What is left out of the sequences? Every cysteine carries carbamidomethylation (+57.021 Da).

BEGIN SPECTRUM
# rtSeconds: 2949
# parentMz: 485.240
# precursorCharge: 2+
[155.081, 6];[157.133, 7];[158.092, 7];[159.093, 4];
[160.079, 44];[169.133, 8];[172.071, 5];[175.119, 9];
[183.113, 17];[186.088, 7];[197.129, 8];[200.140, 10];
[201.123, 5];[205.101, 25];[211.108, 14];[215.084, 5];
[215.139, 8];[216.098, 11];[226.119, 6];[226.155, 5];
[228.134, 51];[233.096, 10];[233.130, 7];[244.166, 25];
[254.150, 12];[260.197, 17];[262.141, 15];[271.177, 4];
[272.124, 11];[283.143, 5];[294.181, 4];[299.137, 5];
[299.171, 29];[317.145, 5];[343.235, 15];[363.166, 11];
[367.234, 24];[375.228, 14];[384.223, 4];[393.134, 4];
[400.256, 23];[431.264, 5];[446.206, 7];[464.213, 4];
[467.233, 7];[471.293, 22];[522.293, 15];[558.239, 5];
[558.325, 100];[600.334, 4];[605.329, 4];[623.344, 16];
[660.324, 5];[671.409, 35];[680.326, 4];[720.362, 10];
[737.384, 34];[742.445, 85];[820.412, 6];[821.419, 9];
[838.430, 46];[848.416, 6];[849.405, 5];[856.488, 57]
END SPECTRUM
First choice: MTNTFIDK, probability 0.99
Modifications: none; Formula: C42H68N10O14S; Monoisotopic mass: 968.4637 Da; Share of listed intensity explained: 24%; Cleavages seen: 6 of 7; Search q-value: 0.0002; Protein's organism: Aquifex aeolicus; Measured neutral mass: 968.465 Da; Residues whose order the peaks leave open: D7-K8
Peak annotations: 262.141 [y2 +DK], 375.228 [y3 +I], 522.293 [y4 +F], 623.344 [y5 +T], 737.384 [y6 +N], 838.430 [y7 +T], 233.096 [b2 +MT], 605.329 [y5-H2O], 720.362 [y6-NH3], 820.412 [y7-H2O], 821.419 [y7-NH3], 215.084 [b2-H2O], 205.101 [a2], 299.137 [int TNT-H2O], 317.145 [int TNT], 363.166 [int NTF], 464.213 [int TNTF]
Another precursor seems to contribute: INAISAGPVK (2+, m/z 485.29): 228.134 [b2], 299.171 [b3], 343.235 [y3], 400.256 [y4], 471.293 [y5], 558.325 [y6], 671.409 [y7], 742.445 [y8], 856.488 [y9]

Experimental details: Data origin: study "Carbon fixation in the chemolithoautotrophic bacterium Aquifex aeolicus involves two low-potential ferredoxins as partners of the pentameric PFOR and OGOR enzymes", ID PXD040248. Sample origin: Aquifex aeolicus. Cells lysed, total soluble and membrane proteins solubilised in 5% SDS, trypsin digested on S-Trap micro columns; nano-LC C18 (EASY-spray) on Q Exactive Plus, top-10 data-dependent acquisition, Proteome Discoverer/Sequest search. Sample conditions: strain: VF5; material: cells; medium: SME mineral medium with thiosulfate under H2/CO2; time: late exponential phase; extract: total protein extract (5% SDS), S-Trap digestion. Proteins were subjected to digestion with trypsin. Fragmentation | HCD.